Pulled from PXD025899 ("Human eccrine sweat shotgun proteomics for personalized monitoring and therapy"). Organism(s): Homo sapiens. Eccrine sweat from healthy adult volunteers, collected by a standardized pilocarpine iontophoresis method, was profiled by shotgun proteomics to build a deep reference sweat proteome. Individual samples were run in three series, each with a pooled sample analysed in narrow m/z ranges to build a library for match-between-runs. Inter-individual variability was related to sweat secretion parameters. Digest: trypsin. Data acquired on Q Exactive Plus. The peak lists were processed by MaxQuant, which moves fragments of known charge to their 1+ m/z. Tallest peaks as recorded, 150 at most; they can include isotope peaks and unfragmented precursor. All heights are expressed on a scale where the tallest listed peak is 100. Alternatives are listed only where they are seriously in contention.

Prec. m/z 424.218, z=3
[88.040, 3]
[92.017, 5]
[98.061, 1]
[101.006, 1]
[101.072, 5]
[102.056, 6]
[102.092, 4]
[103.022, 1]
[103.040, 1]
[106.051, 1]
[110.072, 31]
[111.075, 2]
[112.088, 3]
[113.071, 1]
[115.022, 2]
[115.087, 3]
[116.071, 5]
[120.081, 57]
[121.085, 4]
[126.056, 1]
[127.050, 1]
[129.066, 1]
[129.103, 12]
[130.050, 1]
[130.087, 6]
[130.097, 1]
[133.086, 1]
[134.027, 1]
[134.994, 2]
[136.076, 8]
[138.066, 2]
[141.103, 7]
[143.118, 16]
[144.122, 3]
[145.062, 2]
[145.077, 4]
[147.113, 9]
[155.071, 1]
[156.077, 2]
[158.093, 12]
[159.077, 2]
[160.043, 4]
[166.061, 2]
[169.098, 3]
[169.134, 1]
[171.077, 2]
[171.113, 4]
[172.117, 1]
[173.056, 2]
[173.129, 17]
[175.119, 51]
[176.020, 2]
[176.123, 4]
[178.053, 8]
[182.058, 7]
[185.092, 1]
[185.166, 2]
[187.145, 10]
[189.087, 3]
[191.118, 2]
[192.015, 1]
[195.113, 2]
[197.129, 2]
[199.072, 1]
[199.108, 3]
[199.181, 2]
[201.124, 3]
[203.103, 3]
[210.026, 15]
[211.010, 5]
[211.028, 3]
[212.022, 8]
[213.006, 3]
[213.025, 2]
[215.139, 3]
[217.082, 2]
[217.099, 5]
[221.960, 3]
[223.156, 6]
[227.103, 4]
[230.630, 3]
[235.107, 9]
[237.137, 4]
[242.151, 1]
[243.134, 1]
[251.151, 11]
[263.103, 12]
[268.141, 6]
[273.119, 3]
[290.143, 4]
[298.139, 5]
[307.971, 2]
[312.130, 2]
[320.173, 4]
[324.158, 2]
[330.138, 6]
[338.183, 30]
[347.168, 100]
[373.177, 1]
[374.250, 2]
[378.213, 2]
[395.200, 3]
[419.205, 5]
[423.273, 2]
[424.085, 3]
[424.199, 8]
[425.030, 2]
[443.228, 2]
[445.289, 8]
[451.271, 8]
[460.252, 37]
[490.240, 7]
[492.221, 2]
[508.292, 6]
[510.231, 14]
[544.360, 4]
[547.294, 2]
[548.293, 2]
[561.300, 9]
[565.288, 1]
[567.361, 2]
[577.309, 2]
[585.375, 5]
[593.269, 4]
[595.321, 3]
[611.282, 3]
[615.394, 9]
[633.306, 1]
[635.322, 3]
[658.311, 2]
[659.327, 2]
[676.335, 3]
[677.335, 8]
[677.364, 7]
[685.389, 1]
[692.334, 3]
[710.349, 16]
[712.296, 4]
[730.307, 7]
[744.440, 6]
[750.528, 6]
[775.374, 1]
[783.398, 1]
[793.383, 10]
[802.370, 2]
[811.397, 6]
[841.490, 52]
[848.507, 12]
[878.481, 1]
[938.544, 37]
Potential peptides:
- ELGAGQAPSLGDR (prob. 0.90)
Calculated monoisotopic mass: 1269.6313 Da; Species: Homo sapiens; Precursor neutral mass: 1269.632 Da
Fragment annotation:
m/z 347.168: y3
m/z 175.119: y1
m/z 460.252: y4
m/z 158.093: y1-NH3
m/z 793.383: b9-H2O
m/z 811.397: b9
m/z 102.056: a1
m/z 330.138: y3-NH3
m/z 101.072: Q immonium
m/z 290.143: y2
m/z 176.123: y1+i
m/z 230.630: y4^2
m/z 273.119: y2-NH3
m/z 88.040: D immonium
m/z 112.088: R-NH3 immonium
m/z 215.139: a2
m/z 443.228: y4-NH3
m/z 242.151: internal LGA
m/z 783.398: a9
m/z 243.134: b2